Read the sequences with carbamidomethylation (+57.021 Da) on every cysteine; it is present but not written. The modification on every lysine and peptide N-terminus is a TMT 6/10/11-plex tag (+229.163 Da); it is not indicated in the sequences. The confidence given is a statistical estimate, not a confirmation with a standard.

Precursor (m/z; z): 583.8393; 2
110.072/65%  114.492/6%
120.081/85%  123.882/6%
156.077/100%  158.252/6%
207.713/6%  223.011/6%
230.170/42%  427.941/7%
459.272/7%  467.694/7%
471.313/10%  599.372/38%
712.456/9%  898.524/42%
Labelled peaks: {"110.072": "immonium H", "156.077": "y1", "230.170": "tag ion", "471.313": "b3", "599.372": "b4", "712.456": "b5", "898.524": "b7"}
Best candidate: LGAQLADLH, probability 0.99
Monoisotopic mass: 1165.6658 Da | Explained intensity: 69% | Backbone bonds with an ion: 5 of 8 | Organism: Homo sapiens | Observed mass: 1165.664 Da

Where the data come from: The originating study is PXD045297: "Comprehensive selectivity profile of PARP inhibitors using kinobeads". Sample from Homo sapiens. Experimental condition: material: lysate mix of HEK293, K-562, HepG2 cells and placenta; method: kinobeads pull-down, TMT labelled. Digestion enzyme: trypsin.